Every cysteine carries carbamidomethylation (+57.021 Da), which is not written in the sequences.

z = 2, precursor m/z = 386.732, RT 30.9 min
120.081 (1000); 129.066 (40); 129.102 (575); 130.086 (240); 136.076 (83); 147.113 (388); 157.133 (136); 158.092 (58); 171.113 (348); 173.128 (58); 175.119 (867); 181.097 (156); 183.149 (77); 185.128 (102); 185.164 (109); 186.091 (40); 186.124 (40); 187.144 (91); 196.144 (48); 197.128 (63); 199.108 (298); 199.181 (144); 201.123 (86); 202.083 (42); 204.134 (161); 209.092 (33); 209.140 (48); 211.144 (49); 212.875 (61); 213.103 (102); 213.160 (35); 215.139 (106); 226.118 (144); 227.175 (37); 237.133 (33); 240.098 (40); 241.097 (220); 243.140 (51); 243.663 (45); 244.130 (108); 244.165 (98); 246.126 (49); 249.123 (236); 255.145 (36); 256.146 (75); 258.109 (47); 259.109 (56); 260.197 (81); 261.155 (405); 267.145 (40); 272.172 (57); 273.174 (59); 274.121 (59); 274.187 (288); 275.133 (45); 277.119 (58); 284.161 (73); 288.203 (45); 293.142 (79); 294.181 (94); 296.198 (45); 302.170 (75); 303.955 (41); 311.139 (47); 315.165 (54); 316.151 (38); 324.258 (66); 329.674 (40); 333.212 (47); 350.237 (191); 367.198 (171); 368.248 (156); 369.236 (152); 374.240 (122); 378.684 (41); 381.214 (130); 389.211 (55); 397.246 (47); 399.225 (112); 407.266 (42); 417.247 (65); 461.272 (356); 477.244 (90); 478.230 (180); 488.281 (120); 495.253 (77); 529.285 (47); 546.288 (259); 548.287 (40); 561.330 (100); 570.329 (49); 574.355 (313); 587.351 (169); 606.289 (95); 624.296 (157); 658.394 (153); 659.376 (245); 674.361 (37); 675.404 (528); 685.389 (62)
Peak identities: [(129.102, "y1-H2O"), (130.086, "y1-NH3"), (147.113, "y1"), (187.144, "a2"), (197.128, "b2-H2O"), (215.139, "b2"), (294.181, "b3-H2O"), (374.240, "y3"), (381.214, "b4-H2O"), (399.225, "b4"), (461.272, "y4"), (659.376, "y6")]
Likeliest peptide: ITPSQVK, 40%; LTPSQVK, 40%; PVTTNLK, 5%; LLGDVQK, 5%

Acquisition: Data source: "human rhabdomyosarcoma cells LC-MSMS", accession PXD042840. The analysed material came from Homo sapiens. Experimental condition: strain: RD cell line; EV-A71 strain H; material: cells; medium: DMEM with 2% FBS; treatment: EV-A71 infection + vehicle (PBS); dose: MOI 0.01; time: 24 h. Proteins were proteolysed with trypsin. Recorded with HCD fragmentation (instrument: Q Exactive HF).